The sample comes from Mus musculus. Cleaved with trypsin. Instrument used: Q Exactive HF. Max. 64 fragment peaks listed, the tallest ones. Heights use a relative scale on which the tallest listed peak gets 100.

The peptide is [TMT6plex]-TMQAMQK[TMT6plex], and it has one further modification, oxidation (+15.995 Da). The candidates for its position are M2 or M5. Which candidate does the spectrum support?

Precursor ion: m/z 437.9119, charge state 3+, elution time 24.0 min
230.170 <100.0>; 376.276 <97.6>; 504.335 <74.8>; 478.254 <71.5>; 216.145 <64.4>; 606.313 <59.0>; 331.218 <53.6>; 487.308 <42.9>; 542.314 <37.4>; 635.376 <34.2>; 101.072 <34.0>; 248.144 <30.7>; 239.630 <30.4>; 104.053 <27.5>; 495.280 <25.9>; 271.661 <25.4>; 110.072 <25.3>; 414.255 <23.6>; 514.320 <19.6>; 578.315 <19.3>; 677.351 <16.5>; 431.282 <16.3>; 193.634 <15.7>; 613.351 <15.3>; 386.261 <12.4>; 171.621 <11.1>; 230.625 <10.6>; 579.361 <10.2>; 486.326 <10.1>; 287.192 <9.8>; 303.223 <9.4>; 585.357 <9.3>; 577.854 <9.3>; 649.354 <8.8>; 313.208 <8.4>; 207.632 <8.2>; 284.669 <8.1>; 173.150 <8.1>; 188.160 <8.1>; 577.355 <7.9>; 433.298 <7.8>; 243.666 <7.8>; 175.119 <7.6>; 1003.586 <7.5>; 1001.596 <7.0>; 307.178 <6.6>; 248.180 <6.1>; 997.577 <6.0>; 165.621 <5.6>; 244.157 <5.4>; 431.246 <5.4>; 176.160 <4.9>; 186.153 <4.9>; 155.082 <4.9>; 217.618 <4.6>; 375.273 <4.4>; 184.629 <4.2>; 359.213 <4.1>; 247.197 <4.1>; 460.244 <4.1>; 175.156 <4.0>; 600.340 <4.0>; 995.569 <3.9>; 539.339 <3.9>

The modification resides on M2; written in full, [TMT6plex]-TM[Oxidation]QAMQK[TMT6plex]. Ion evidence (b2 at 478.254, b3 at 606.313 and y3 at 635.376) fits M2, not M5.

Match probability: 0.99
Fragment ions:
376.28  y1
504.34  y2
635.38  y3
331.22  b1
478.25  b2
606.31  b3
677.35  b4
486.33  y2-H2O
487.31  y2-NH3
244.16  y2-NH3^2
414.26  b2-CH4SO
460.24  b2-H2O
542.31  b3-CH4SO
613.35  b4-CH4SO
303.22  a1
578.32  a3
649.35  a4
101.07  Q immonium
104.05  M immonium
230.17  tag ion